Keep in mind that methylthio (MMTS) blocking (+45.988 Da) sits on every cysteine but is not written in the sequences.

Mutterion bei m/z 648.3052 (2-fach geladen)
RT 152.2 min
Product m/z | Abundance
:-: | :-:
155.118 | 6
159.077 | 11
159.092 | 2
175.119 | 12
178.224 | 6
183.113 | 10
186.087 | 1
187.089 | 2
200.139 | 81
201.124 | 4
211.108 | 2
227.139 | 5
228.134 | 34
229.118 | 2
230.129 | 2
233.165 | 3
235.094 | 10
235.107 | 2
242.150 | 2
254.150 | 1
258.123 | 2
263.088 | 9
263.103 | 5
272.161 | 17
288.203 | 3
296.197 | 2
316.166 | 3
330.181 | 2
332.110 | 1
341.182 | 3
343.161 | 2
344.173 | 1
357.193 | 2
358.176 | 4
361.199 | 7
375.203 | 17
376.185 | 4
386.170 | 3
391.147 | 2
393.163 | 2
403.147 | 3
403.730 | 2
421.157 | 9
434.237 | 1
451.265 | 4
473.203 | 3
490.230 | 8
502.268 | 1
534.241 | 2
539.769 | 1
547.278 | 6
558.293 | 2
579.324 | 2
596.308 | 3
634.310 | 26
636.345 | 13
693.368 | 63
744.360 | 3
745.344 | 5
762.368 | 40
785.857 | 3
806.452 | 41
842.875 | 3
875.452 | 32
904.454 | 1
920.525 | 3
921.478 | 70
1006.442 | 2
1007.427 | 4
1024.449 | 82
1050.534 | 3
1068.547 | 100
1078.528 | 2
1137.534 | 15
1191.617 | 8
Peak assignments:
159.077,b2
159.092,Imm-W
175.119,y1
254.150,b3-H2O
272.161,b3
344.173,y2-NH3
361.199,y2
391.147,internal CIQ
393.163,a4
403.147,b4-H2O
421.157,b4
534.241,b5
547.278,y3
634.310,y4
744.360,y5-H2O
745.344,y5-NH3
762.368,y5
875.452,y6
1006.442,y7-H2O
1007.427,y7-NH3
1024.449,y7
1137.534,y8
Sequences that fit:
1. SAICIQSWWR, high, 99%
Formula: C58H86N16O14S2
Backbone bonds with an ion: 8 of 9
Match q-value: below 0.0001
Protein match: Unconventional myosin-Ic (Myo1c, Q9WTI7)
Residues the ladder does not order: S1-A2

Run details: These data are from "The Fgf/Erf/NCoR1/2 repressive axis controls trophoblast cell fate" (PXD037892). Derived from Mus musculus. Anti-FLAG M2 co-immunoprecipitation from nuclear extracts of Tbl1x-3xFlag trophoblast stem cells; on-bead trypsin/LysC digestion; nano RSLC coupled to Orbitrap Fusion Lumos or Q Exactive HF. Experimental condition: strain: TSGFP trophoblast stem cell line; material: trophoblast stem cells; genotype: Tbl1x-3xFlag overexpression; treatment: PD0325901; dose: 3 µM; extract: anti-FLAG co-immunoprecipitation of nuclear extract, on-bead digest; method: Orbitrap Fusion Lumos. For digestion, trypsin was used. For these spectra the fragmentation method was HCD.